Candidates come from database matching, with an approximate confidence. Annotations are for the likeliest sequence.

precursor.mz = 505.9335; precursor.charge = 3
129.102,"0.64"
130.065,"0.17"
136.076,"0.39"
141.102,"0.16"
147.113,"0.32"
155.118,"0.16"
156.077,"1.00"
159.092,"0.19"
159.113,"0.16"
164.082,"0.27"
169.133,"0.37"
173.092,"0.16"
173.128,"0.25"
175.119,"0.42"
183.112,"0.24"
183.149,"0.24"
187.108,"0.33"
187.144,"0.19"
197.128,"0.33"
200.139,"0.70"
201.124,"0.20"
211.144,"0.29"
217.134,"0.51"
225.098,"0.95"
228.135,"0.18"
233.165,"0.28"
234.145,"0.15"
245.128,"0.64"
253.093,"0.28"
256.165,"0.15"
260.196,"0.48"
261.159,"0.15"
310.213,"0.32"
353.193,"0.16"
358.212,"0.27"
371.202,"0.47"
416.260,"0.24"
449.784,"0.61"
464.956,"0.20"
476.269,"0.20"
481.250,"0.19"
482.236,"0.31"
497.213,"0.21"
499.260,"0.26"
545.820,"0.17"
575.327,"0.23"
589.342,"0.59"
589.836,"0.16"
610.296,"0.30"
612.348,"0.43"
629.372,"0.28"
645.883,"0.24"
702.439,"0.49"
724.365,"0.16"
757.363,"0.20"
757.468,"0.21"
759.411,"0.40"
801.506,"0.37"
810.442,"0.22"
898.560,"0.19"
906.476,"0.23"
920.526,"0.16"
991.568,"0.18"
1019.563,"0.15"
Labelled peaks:
* 147.113 = y1
* 234.145 = y2
* 371.202 = y3
* 499.260 = y4
* 612.348 = y5
* 759.411 = y6
* 906.476 = y7
* 1019.563 = y8
* 253.093 = b2
* 497.213 = b4
* 610.296 = b5
* 757.363 = b6
* 129.102 = y1-H2O
* 353.193 = y3-H2O
* 481.250 = y4-H2O
* 482.236 = y4-NH3
* 225.098 = a2
* 358.212 = internal-PFL
Top candidate: DHPFLFFIQHSK
Assignment confidence: 0.99
Molecular formula: C74H102N18O17
Mass error: +7.7 ppm
Intensity explained: 30%
Taxon: Homo sapiens
Measured neutral mass: 1514.779 Da

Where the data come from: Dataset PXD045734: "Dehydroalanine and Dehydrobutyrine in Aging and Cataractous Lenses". Derived from Homo sapiens. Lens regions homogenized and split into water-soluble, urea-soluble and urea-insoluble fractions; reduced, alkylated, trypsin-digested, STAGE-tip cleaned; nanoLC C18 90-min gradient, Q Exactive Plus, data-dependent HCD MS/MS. Experimental condition: material: lens fiber cells; extract: urea-insoluble fraction; lens region: cortex. Digestion: trypsin. Frag. method: HCD.